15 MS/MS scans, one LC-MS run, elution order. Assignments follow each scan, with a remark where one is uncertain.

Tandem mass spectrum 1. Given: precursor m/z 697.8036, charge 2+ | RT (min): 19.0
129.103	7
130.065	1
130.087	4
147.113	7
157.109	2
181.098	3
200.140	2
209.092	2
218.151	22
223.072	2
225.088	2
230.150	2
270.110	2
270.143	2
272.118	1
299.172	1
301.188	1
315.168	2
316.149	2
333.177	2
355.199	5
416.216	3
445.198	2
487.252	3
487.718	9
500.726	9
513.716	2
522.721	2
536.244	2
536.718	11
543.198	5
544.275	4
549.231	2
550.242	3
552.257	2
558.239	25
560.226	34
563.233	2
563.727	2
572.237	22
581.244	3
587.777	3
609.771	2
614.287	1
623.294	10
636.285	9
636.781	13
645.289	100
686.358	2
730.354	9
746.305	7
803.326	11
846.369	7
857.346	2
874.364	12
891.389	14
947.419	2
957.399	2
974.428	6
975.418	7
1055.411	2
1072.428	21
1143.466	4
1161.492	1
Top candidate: RC[Carbamidomethyl]QDWGAM[Carbamidomethyl]DAK
Certainty: 0.75
Measured neutral mass: 1393.593 Da
Fragment assignments: 129.103 (y1-H2O), 130.087 (y1-NH3), 147.113 (y1), 200.140 (y2-H2O), 218.151 (y2), 315.168 (y3-H2O), 316.149 (y3-NH3), 333.177 (y3), 445.198 (b3), 543.198 (b4-NH3), 560.226 (b4), 746.305 (b5), 803.326 (b6), 846.369 (a7), 874.364 (b7)

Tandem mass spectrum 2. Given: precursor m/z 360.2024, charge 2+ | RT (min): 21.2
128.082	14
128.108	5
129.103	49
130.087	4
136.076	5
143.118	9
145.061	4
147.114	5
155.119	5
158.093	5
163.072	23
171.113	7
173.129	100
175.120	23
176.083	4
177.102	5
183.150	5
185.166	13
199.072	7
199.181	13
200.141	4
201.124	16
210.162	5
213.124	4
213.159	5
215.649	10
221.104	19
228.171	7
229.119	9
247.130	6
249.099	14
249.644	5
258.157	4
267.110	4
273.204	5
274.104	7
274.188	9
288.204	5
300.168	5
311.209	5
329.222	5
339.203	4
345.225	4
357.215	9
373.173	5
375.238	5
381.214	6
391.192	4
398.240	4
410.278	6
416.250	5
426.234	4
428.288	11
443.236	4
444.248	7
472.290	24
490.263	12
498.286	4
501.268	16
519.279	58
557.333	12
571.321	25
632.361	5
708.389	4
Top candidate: SLKVESG
Certainty: 0.98
Protein's organism: Homo sapiens; Measured neutral mass: 718.390 Da
Fragment assignments: 145.061 (y2-H2O), 163.072 (y2), 173.129 (a2), 201.124 (b2), 274.104 (y3-H2O), 311.209 (b3-H2O), 329.222 (b3), 339.203 (internal KVE-H2O), 357.215 (internal KVE), 373.173 (y4-H2O), 410.278 (b4-H2O), 428.288 (b4), 444.248 (internal KVES), 501.268 (y5-H2O), 519.279 (y5), 557.333 (b5), 632.361 (y6)

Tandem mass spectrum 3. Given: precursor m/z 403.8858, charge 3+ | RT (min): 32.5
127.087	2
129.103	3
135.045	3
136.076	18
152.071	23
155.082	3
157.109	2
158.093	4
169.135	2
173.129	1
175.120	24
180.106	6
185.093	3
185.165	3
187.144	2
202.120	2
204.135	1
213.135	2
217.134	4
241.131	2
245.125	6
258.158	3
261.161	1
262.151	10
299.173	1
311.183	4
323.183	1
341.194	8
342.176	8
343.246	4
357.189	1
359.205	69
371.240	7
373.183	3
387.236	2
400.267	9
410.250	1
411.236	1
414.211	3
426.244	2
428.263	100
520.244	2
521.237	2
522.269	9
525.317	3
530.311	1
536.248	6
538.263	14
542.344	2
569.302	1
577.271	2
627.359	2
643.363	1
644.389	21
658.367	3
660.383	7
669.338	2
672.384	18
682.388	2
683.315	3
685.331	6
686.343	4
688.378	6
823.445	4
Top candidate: unknown
Measured neutral mass: 1208.636 Da

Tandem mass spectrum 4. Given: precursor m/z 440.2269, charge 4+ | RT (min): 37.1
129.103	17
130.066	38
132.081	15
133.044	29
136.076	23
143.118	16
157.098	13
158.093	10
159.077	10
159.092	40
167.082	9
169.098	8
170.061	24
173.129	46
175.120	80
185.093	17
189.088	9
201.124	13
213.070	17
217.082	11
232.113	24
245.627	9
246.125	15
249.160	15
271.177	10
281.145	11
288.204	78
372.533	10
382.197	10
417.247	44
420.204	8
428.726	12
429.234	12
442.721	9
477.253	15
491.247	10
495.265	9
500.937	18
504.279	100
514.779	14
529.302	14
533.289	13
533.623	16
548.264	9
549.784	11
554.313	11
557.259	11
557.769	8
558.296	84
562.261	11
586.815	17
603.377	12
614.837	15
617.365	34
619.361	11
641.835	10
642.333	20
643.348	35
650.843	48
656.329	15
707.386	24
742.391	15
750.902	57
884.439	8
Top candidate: C[Carbamidomethyl]PSIQDRFHLSEIR
Certainty: 0.99
Protein's organism: Homo sapiens; Measured neutral mass: 1756.878 Da
Fragment assignments: 133.044 (a1), 157.098 (internal PS-CO), 158.093 (y1-NH3), 167.082 (internal PS-H2O), 173.129 (internal SI-CO), 175.120 (y1), 185.093 (internal PS), 189.088 (internal SE-CO), 201.124 (internal SI), 217.082 (internal SE), 271.177 (y2-NH3), 288.204 (y2), 417.247 (y3), 500.937 (y12³⁺), 504.279 (y4), 529.302 (y8²⁺), 533.289 (y13³⁺), 533.623 (y13³⁺ iso1), 562.261 (b9-H2O²⁺), 586.815 (y9²⁺), 617.365 (y5), 641.835 (y10-H2O²⁺), 642.333 (y10-NH3²⁺), 650.843 (y10²⁺), 707.386 (y11²⁺), 742.391 (y12-NH3²⁺), 750.902 (y12²⁺)

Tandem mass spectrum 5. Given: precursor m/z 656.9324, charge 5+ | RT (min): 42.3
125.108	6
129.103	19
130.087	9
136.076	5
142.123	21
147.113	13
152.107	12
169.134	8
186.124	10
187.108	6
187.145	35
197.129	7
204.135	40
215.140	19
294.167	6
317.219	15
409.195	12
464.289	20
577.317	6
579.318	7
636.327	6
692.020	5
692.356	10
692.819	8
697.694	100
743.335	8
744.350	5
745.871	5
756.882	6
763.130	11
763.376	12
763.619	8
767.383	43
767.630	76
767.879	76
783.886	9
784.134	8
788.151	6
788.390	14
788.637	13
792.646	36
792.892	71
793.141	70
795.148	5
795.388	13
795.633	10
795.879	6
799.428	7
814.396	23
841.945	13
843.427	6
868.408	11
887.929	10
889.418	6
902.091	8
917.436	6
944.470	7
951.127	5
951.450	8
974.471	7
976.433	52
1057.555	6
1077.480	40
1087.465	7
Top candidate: LTSFRPAAC[Carbamidomethyl]AN[Deamidated]HRDSRLTIFEQEN[Deamidated]FLGK
Certainty: 0.50
Next best: LTSFRPAAC[Carbamidomethyl]ANHRDSRLTIFEQEN[Deamidated]FLGK at M+1 (prob. 0.20)
The 1 Da shift has two readings: isotope or deamidation.
Measured neutral mass: 3279.626 Da
Fragment assignments (top candidate): 129.103 (y1-H2O), 130.087 (y1-NH3), 147.113 (y1), 186.124 (y2-H2O), 187.108 (y2-NH3), 187.145 (a2), 197.129 (b2-H2O), 204.135 (y2), 215.140 (b2), 294.167 (b5-H2O²⁺), 317.219 (y3), 409.195 (internal N[Deamidated]HR), 464.289 (y4), 579.318 (y5), 697.694 (y17³⁺), 841.945 (y14²⁺)

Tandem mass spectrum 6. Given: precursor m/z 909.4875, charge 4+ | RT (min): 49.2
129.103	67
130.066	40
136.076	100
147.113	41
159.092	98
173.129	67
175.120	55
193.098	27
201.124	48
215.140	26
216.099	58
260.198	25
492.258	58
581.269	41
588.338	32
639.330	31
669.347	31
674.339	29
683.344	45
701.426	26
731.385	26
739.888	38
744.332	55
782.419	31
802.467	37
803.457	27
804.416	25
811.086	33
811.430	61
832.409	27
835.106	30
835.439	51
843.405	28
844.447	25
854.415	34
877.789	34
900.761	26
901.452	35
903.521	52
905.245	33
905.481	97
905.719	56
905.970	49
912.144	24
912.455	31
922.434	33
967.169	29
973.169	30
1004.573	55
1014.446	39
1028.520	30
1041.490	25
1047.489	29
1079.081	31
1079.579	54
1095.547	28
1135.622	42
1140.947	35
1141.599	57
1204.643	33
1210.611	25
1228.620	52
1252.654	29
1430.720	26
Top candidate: SQLEEGREVLSHLQAQRVELQAQ[Deamidated]TTTLEQAIK
Certainty: 0.35
Next best: SQLEEGREVLSHLQ[Deamidated]AQRVELQAQTTTLEQAIK (prob. 0.35); SQLEEGREVLSHLQAQRVELQ[Deamidated]AQTTTLEQAIK (prob. 0.05); SQLEEGREVLSHLQAQ[Deamidated]RVELQAQTTTLEQAIK (prob. 0.05)
Localization is not certain.
Protein's organism: Homo sapiens; Measured neutral mass: 3633.921 Da
Fragment assignments (top candidate): 129.103 (y1-H2O), 147.113 (y1), 216.099 (b2), 260.198 (y2), 588.338 (y5), 674.339 (b12-H2O²⁺), 683.344 (b12²⁺), 701.426 (y6), 739.888 (b13²⁺), 802.467 (y7), 811.086 (b21³⁺), 877.789 (b23³⁺), 903.521 (y8), 1004.573 (y9), 1028.520 (b9), 1079.081 (y19²⁺), 1079.579 (y19²⁺ iso1), 1135.622 (y20²⁺), 1141.599 (b10), 1204.643 (y11), 1210.611 (b11-H2O), 1228.620 (b11)

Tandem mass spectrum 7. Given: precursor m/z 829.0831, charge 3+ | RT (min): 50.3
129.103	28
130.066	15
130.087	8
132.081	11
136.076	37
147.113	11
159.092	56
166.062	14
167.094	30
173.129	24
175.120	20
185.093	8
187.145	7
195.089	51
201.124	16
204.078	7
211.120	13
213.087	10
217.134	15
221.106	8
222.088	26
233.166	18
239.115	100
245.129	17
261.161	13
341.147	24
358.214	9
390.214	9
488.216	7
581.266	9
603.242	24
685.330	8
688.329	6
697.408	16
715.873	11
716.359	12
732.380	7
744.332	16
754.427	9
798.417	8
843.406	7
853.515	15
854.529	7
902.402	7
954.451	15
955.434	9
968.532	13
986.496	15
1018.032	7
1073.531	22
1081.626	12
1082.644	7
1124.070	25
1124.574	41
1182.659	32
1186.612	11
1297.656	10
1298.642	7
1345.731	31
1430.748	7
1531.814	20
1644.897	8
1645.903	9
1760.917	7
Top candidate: THPDQ[Deamidated]FNLWYTLDRPPIGWK
Certainty: 0.55
Next best: THPDQFN[Deamidated]LWYTLDRPPIGWK (prob. 0.40)
Localization is not certain.
Protein's organism: Homo sapiens; Measured neutral mass: 2484.227 Da
Fragment assignments (top candidate): 129.103 (y1-H2O), 130.087 (y1-NH3), 136.076 (immonium Y), 147.113 (y1), 159.092 (immonium W), 211.120 (a2), 221.106 (b2-H2O), 239.115 (b2), 390.214 (y3), 603.242 (internal PDQ[Deamidated]FN), 697.408 (y6), 853.515 (y7), 968.532 (y8), 1018.032 (y16²⁺), 1081.626 (y9), 1124.070 (y18²⁺), 1124.574 (y18²⁺ iso1), 1182.659 (y10), 1345.731 (y11), 1531.814 (y12), 1644.897 (y13), 1645.903 (y13 iso1)

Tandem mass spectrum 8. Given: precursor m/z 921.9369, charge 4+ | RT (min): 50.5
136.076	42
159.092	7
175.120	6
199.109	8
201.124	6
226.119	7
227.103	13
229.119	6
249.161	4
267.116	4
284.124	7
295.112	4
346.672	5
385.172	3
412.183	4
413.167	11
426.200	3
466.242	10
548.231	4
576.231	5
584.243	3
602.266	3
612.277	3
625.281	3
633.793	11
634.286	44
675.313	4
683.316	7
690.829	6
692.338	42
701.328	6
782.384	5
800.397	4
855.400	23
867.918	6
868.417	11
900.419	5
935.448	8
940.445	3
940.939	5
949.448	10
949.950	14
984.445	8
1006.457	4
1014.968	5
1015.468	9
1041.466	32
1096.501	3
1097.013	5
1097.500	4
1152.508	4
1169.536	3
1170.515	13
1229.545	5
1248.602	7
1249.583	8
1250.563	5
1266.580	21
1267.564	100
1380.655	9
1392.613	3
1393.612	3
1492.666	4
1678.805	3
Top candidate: VEGGTWAVYERPNFAGYMYILPQ[Deamidated]GEYPEYQR
Certainty: 0.98
Protein's organism: Homo sapiens; Measured neutral mass: 3683.718 Da
Fragment assignments: 136.076 (immonium Y), 159.092 (immonium W), 175.120 (y1), 199.109 (internal PQ[Deamidated]-CO), 201.124 (a2), 227.103 (internal PQ[Deamidated]), 229.119 (b2), 267.116 (internal YM-CO), 284.124 (internal PQ[Deamidated]G), 295.112 (internal YM), 346.672 (y5²⁺), 413.167 (internal PQ[Deamidated]GE), 426.200 (b5-H2O), 466.242 (y3), 576.231 (internal PQ[Deamidated]GEY), 612.277 (b6-H2O), 625.281 (y10-H2O²⁺), 634.286 (y10²⁺), 675.313 (y5-NH3), 683.316 (b7-H2O), 690.829 (y11²⁺), 692.338 (y5), 701.328 (b7), 782.384 (b8-H2O), 800.397 (b8), 855.400 (y6), 867.918 (b16²⁺), 868.417 (b16²⁺ iso1), 940.445 (b17-H2O²⁺), 940.939 (b17-NH3²⁺), 949.448 (b17²⁺), 949.950 (b17²⁺ iso1), 984.445 (y7), 1006.457 (b18-NH3²⁺), 1014.968 (b18²⁺), 1015.468 (b18²⁺ iso1), 1041.466 (y8), 1096.501 (b19²⁺), 1152.508 (y9-H2O), 1170.515 (y9), 1248.602 (b11), 1267.564 (y10), 1380.655 (y11)

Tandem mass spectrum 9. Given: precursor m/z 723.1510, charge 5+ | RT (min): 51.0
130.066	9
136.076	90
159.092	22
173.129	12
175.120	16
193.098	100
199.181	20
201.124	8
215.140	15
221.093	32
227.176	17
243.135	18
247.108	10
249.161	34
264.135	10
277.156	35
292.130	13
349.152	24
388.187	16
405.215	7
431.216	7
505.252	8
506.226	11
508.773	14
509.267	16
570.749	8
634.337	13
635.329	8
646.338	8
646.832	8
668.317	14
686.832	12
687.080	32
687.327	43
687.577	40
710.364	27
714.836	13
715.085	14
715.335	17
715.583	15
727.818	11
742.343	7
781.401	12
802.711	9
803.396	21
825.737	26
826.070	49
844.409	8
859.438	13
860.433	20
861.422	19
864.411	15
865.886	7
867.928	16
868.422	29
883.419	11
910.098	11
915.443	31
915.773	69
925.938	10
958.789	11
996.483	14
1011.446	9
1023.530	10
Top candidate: GYQYLLEPGDFRHWNEWGAFQPQMQ[Deamidated]SLRR at M+1
Certainty: 0.85
Protein's organism: Homo sapiens; Measured neutral mass: 3610.719 Da (M+1 peak)
Fragment assignments: 136.076 (immonium Y), 159.092 (immonium W), 175.120 (y1), 193.098 (a2), 221.093 (b2), 349.152 (b3), 405.215 (internal QYL), 508.773 (y8²⁺), 646.338 (y10²⁺), 710.364 (y12²⁺), 803.396 (y13²⁺), 825.737 (y19³⁺), 826.070 (y19³⁺ iso1), 867.928 (y14²⁺), 868.422 (y14²⁺ iso1), 915.443 (y22³⁺), 915.773 (y22³⁺ iso1)

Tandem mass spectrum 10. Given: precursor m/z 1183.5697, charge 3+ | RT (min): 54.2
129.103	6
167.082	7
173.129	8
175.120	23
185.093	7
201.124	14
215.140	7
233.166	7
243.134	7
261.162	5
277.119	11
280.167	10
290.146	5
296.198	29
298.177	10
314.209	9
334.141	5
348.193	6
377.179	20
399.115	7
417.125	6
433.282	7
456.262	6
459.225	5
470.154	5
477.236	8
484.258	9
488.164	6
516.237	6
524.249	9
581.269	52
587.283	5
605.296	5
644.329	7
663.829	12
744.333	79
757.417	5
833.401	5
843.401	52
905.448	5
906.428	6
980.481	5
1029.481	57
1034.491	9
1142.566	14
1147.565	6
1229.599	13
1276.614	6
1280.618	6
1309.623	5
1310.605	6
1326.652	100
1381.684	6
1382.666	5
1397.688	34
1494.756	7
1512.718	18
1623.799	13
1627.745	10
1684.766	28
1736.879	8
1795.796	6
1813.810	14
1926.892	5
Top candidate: ISLFEGAN[Deamidated]FKGN[Deamidated]TIEIQGDDAPSLWVYGFSDR
Certainty: 0.90
Protein's organism: Homo sapiens; Measured neutral mass: 3547.687 Da
Fragment assignments: 167.082 (internal PS-H2O), 173.129 (a2), 175.120 (y1), 185.093 (internal PS), 201.124 (b2), 215.140 (internal TI), 233.166 (internal LF-CO), 243.134 (internal IE), 261.162 (internal LF), 277.119 (internal FE), 280.167 (internal PSL-H2O), 290.146 (y2), 296.198 (b3-H2O), 298.177 (internal PSL), 314.209 (b3), 334.141 (internal FEG), 348.193 (internal SLF), 377.179 (y3), 477.236 (internal SLFE), 484.258 (internal PSLW), 524.249 (y4), 581.269 (y5), 663.829 (y11²⁺), 744.333 (y6), 833.401 (b8), 843.401 (y7), 980.481 (b9), 1029.481 (y8), 1142.566 (y9), 1229.599 (y10), 1276.614 (y23-NH3²⁺), 1280.618 (b12), 1309.623 (y11-NH3), 1326.652 (y11), 1397.688 (y12), 1494.756 (b14), 1512.718 (y13), 1623.799 (b15), 1627.745 (y14), 1684.766 (y15), 1736.879 (b16), 1795.796 (y16-NH3)

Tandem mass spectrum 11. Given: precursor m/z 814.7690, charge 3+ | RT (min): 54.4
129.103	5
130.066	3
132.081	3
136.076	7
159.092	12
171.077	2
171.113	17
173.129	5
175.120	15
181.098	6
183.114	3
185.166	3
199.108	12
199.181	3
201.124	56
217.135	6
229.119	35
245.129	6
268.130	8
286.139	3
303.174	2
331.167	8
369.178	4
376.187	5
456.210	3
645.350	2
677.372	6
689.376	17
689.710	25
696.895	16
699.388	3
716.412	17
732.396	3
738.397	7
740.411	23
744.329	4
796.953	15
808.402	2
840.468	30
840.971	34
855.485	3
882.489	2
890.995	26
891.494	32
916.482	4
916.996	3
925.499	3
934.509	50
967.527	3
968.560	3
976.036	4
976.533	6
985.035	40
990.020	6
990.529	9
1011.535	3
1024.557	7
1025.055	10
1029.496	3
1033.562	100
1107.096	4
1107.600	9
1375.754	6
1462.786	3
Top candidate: EGERPSLRLQLLSNLFHGMDK at M+2
Certainty: 0.55
Measured neutral mass: 2441.285 Da (M+2 peak)
Fragment assignments: 129.103 (y1-H2O), 376.187 (b7-H2O²⁺), 696.895 (b12²⁺), 740.411 (b13²⁺), 925.499 (b8), 976.036 (y17-H2O²⁺), 976.533 (y17-NH3²⁺), 985.035 (y17²⁺), 1024.557 (b18²⁺), 1025.055 (b18²⁺ iso1), 1375.754 (b12-NH3), 1462.786 (b13-NH3)

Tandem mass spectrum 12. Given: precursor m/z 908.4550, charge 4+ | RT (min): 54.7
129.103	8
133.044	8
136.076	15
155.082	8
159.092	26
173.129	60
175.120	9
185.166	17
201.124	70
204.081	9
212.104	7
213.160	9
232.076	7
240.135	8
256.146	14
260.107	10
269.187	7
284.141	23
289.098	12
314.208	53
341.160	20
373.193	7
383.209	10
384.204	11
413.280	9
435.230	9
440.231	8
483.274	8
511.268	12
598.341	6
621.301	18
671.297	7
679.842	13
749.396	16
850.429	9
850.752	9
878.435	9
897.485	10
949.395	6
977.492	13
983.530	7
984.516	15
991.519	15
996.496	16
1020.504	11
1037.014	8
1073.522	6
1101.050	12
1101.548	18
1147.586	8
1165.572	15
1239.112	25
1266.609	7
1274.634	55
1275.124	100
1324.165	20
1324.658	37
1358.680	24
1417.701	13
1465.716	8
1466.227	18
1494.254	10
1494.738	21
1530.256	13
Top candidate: SIIVSAGPWVAFEQSNFRGE[Carbamidomethyl]M[Oxidation]FILEKGEYPR
Certainty: 0.30
Measured neutral mass: 3629.791 Da
Fragment assignments: 136.076 (immonium Y), 159.092 (immonium W), 173.129 (a2), 175.120 (y1), 201.124 (b2), 314.208 (b3), 341.160 (internal GPW), 383.209 (internal PWV), 413.280 (b4), 435.230 (y3), 440.231 (internal GPWV), 621.301 (y5), 749.396 (y6), 850.752 (y20³⁺), 878.435 (y7), 991.519 (y8), 1073.522 (y17²⁺), 1266.609 (y20-H2O²⁺)

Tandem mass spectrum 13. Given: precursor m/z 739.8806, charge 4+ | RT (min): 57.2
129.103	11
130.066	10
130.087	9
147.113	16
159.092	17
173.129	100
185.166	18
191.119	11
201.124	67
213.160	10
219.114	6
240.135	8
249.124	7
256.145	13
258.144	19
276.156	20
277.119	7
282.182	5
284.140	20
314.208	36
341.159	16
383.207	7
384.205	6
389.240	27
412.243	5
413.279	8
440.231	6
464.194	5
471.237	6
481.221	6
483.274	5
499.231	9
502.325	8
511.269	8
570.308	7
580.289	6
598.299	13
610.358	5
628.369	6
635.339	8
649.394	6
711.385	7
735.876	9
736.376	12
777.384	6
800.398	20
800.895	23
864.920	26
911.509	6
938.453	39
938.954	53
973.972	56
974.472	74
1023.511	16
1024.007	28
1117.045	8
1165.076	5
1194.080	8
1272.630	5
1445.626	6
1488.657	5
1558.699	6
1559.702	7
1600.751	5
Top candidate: SIIVSAGPWVAFEQ[Deamidated]SNFRGEMFILEK
Certainty: 0.55
Next best: SIIVSAGPWVAFEQSN[Deamidated]FRGEMFILEK (prob. 0.40)
Localization is not certain.
Protein's organism: Homo sapiens; Measured neutral mass: 2955.493 Da
Fragment assignments (top candidate): 129.103 (y1-H2O), 130.087 (y1-NH3), 147.113 (y1), 159.092 (immonium W), 173.129 (a2), 185.166 (internal IV-CO), 191.119 (internal AF-CO), 201.124 (b2), 213.160 (internal IV), 219.114 (internal AF), 249.124 (internal FE-CO), 256.145 (internal PW-CO), 258.144 (y2-H2O), 276.156 (y2), 277.119 (internal FE), 284.140 (internal PW), 314.208 (b3), 341.159 (internal GPW), 383.207 (internal PWV), 389.240 (y3), 413.279 (b4), 440.231 (internal GPWV), 502.325 (y4), 610.358 (b7-H2O), 628.369 (b7), 635.339 (y10²⁺), 649.394 (y5), 735.876 (y12²⁺), 736.376 (y12²⁺ iso1), 800.398 (y13²⁺), 800.895 (y13²⁺ iso1), 864.920 (y14²⁺), 911.509 (b9), 938.453 (y15²⁺), 938.954 (y15²⁺ iso1), 973.972 (y16²⁺), 974.472 (y16²⁺ iso1), 1023.511 (y17²⁺), 1024.007 (y17²⁺ iso1), 1165.076 (y19²⁺), 1272.630 (y22²⁺)

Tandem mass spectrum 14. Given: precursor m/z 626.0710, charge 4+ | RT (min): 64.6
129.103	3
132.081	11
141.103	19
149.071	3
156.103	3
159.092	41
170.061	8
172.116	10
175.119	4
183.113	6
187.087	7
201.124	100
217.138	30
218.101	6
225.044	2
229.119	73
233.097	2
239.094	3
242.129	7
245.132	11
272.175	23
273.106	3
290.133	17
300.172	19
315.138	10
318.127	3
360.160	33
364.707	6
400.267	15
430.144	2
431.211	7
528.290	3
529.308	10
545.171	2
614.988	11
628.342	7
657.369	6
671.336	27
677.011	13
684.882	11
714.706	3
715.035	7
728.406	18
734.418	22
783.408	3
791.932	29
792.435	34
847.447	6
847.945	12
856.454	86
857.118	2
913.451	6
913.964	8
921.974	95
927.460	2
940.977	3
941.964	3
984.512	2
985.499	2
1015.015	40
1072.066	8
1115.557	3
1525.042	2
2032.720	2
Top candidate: DLMLWMEDVIRQ[Deamidated]IEAQEKPR
Certainty: 0.95
Protein's organism: Homo sapiens; Measured neutral mass: 2500.255 Da
Fragment assignments: 159.092 (immonium W), 175.119 (y1), 201.124 (a2), 217.138 (internal LM-CO), 229.119 (b2), 245.132 (internal LM), 272.175 (y2), 290.133 (internal WM-CO), 300.172 (internal LW), 318.127 (internal WM), 360.160 (b3), 364.707 (y6²⁺), 400.267 (y3), 431.211 (internal MLW), 528.290 (y13³⁺), 529.308 (y4), 614.988 (y15³⁺), 628.342 (y10²⁺), 657.369 (y5), 677.011 (y16³⁺), 684.882 (y11²⁺), 714.706 (y17³⁺), 715.035 (y17³⁺ iso1), 728.406 (y6), 734.418 (y12²⁺), 791.932 (y13²⁺), 792.435 (y13²⁺ iso1), 847.447 (y14-H2O²⁺), 847.945 (y14-NH3²⁺), 856.454 (y14²⁺), 921.974 (y15²⁺), 1015.015 (y16²⁺), 1115.557 (b18²⁺)

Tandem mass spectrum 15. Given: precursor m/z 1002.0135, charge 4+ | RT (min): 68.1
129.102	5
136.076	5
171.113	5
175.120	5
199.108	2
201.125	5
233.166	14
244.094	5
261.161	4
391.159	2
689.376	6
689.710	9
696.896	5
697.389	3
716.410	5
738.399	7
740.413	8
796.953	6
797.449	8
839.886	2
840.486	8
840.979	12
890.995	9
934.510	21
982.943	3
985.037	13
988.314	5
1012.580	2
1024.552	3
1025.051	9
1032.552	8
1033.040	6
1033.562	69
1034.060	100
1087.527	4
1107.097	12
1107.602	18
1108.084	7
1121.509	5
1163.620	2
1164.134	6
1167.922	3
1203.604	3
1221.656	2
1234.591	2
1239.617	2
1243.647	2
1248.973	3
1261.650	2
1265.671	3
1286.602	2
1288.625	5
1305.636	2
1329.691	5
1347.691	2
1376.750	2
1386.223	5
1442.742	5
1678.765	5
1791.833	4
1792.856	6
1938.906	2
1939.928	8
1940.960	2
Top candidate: no peptide assigned
Measured neutral mass: 4004.025 Da

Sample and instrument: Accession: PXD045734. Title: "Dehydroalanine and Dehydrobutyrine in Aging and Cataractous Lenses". Species of origin: Homo sapiens. The study quantifies dehydroalanine and dehydrobutyrine modifications on human lens proteins as a function of donor age and age-related nuclear cataract. Lenses from donors of different age groups, with or without cataract, were dissected into regions and fractionated by solubility before label-free proteomics. Sample details: material: lens fiber cells; extract: urea-insoluble fraction; lens region: inner nucleus. Digestion was done with trypsin. Measured on Q Exactive (HCD).